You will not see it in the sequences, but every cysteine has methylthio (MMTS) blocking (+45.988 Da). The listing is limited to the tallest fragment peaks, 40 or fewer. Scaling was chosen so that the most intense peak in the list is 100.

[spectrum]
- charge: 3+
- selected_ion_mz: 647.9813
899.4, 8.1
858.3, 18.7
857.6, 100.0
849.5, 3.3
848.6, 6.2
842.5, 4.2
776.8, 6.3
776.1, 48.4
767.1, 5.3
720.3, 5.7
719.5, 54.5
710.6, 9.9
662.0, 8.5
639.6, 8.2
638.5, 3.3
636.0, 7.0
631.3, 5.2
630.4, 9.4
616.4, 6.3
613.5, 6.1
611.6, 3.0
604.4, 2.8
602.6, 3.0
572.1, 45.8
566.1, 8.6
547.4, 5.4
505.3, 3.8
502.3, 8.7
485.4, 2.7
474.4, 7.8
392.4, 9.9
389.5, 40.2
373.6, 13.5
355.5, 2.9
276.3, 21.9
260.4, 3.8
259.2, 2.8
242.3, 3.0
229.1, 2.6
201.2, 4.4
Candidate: DIYLDTQHPQGEAGLER (prob. 90%)
Modified residues: none
Molecular formula: C83H128N24O30
Theoretical neutral mass: 1940.9228 Da
Share of listed intensity explained: 60%
Backbone bonds with an ion: 7 of 16
Measured neutral mass: 1940.922 Da
Assigned peaks:
474.4,y4
547.4,y10 2+
611.6,y11 2+
662.0,y12 2+
719.5,y13 2+
776.1,y14 2+
857.6,y15 2+
572.1,y15 3+
229.1,b2
392.4,b3
505.3,b4
566.1,y15-H2O 3+
201.2,a2
710.6,y13-H2O 2+ or y13-NH3 2+

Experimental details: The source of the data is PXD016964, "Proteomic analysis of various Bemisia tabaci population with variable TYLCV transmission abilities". Sample origin: Bemisia tabaci. Experimental condition: material: whole adult insects; medium: cotton seedlings. The peptides come from proteins digested with trypsin. Data acquired on LTQ Orbitrap Velos. Low-resolution MS/MS; allow 0.5 m/z on fragment masses.